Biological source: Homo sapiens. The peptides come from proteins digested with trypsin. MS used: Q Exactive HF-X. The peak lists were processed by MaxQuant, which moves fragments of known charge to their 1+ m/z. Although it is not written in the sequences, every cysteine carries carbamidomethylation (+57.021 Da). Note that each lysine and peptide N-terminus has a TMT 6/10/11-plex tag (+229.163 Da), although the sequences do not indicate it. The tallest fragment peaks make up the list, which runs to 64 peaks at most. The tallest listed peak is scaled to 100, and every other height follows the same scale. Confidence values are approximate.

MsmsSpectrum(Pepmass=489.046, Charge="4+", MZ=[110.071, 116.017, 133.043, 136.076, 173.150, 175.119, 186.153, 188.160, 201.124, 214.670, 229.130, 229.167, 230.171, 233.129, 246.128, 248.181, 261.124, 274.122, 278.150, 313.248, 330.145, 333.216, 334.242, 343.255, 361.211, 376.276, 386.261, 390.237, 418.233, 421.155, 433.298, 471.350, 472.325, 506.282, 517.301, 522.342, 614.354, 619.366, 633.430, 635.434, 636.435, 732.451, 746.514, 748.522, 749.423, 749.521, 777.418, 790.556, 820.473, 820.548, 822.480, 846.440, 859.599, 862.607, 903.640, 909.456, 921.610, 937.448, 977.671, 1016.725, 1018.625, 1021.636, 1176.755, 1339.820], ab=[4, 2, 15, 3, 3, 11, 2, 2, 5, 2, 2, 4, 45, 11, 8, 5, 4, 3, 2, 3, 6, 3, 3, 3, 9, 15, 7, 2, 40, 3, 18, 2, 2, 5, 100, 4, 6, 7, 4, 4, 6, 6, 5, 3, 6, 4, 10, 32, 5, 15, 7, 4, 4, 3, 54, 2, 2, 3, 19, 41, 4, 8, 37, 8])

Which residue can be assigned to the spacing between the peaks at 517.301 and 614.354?
Observed difference: 97.053. Matching residue: proline (P). Residue mass: 97.053.

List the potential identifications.
MGVPYCIIKGK (confidence 0.99)

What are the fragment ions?
133.043 -> Imm-C(cam), 136.076 -> Imm-Y, 230.171 -> tag ion, 233.129 -> int. PY-CO, 246.128 -> int. CI-CO, 261.124 -> int. PY, 274.122 -> int. CI, 333.216 -> a1, 361.211 -> b1, 376.276 -> y1, 390.237 -> a2, 418.233 -> b2, 421.155 -> int. PYC, 433.298 -> y2, 471.350 -> int. IK, 517.301 -> b3, 614.354 -> b4, 749.423 -> a5, 777.418 -> b5, 790.556 -> y3, 903.640 -> y4, 909.456 -> a6, 937.448 -> b6, 1016.725 -> y5, 1176.755 -> y6, 1339.820 -> y7